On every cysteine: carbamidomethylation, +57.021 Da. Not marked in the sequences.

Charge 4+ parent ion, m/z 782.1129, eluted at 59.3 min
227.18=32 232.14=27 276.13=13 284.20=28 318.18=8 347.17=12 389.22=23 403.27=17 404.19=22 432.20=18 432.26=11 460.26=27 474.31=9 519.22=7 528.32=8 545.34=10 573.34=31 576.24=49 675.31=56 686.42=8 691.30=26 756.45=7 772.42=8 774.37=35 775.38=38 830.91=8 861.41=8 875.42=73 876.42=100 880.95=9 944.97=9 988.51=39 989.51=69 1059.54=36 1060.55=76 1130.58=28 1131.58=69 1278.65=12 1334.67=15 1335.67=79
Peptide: DLLEIVRDHM[Oxidation]QFFVEESCGICVPCR (60%)
Fragment annotation:
227.18=32[unassigned] 232.14=27[unassigned] 276.13=13[unassigned] 284.20=28[unassigned] 318.18=8[unassigned] 347.17=12[unassigned] 389.22=23[unassigned] 403.27=17[unassigned] 404.19=22[unassigned] 432.20=18[y3] 432.26=11[unassigned] 460.26=27[unassigned] 474.31=9[unassigned] 519.22=7[unassigned] 528.32=8[unassigned] 545.34=10[unassigned] 573.34=31[unassigned] 576.24=49[unassigned] 675.31=56[unassigned] 686.42=8[unassigned] 691.30=26[y5] 756.45=7[unassigned] 772.42=8[unassigned] 774.37=35[unassigned] 775.38=38[unassigned] 830.91=8[b13 2+] 861.41=8[y7] 875.42=73[unassigned] 876.42=100[unassigned] 880.95=9[unassigned] 944.97=9[b15 2+] 988.51=39[unassigned] 989.51=69[unassigned] 1059.54=36[unassigned] 1060.55=76[unassigned] 1130.58=28[unassigned] 1131.58=69[unassigned] 1278.65=12[unassigned] 1334.67=15[unassigned] 1335.67=79[unassigned]
Likely interfering peptide: ILGFAALTVVGDGDGR, charge 2, m/z 780.92; its peaks: b2 227.18, y2 232.14, b3 284.20, y4 404.19, y5 519.22, b6 573.34, y6 576.24, y7 675.31, b7 686.42, y8 774.37, y9 875.42, y10 988.51, y11 1059.54, y12 1130.58, y14 1334.67

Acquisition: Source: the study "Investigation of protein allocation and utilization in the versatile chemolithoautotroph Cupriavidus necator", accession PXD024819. organism=Cupriavidus necator H16. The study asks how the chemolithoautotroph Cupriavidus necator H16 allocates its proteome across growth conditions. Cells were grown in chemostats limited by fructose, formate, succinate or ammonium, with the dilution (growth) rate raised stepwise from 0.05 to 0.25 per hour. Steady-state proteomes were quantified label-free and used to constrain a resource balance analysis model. Proteins were proteolysed with trypsin. Instrument: Q Exactive HF; fragmentation: HCD.